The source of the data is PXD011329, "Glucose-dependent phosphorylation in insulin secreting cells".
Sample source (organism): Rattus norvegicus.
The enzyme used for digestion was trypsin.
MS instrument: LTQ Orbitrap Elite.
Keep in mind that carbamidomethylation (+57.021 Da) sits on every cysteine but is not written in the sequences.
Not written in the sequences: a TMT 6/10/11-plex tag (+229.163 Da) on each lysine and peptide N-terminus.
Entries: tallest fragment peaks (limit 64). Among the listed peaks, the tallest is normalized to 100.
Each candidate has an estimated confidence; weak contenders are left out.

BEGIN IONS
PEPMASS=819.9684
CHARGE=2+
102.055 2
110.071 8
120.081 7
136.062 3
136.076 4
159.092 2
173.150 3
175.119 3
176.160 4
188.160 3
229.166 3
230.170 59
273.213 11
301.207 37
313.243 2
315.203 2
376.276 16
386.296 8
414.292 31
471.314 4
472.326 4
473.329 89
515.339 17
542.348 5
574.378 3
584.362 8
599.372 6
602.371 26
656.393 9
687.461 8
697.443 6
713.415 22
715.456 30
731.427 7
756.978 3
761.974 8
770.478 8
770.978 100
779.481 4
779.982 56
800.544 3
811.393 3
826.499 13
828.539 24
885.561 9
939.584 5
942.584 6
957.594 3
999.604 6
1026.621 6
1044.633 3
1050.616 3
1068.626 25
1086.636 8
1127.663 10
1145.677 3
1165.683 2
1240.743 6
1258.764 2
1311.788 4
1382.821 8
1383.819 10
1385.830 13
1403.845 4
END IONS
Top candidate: AITSLLGGGS[+79.9663]PK (firm)
Elemental formula: C64[13C]8H126N15[15N]2O23P; Error: +3.9 ppm; Explained intensity: 75%; Bonds covered: 11 of 11; From protein: Nipped-B protein (Nipbl, A0A0G2K0J4); Location: 2643-2654; Taxon: Rattus norvegicus; Measured neutral mass: 1637.922 Da; Order not shown by the fragments: none
What each peak is: parent-H3PO4 2+ 770.978, y2 473.329, intact tag 230.170, b1 301.207, b2 414.292, b5 715.456, b4 602.371, b10-H3PO4 1068.626, b6 828.539, y6-H3PO4 713.415, b3 515.339, y1 376.276, y7-H3PO4 826.499, a1 273.213, y10-H3PO4 1127.663, b7 885.561, y5-H3PO4 656.393, a5 687.461, a2 386.296, b4-H2O 584.362, b9 999.604, b8 942.584, y4-H3PO4 599.372, y9-H3PO4 1026.621, b5-H2O 697.443, y11-H3PO4 1240.743, y8-H3PO4 939.584, y3-H3PO4 542.348, y6 811.393, a6 800.544, a4 574.378, b11-H3PO4 1165.683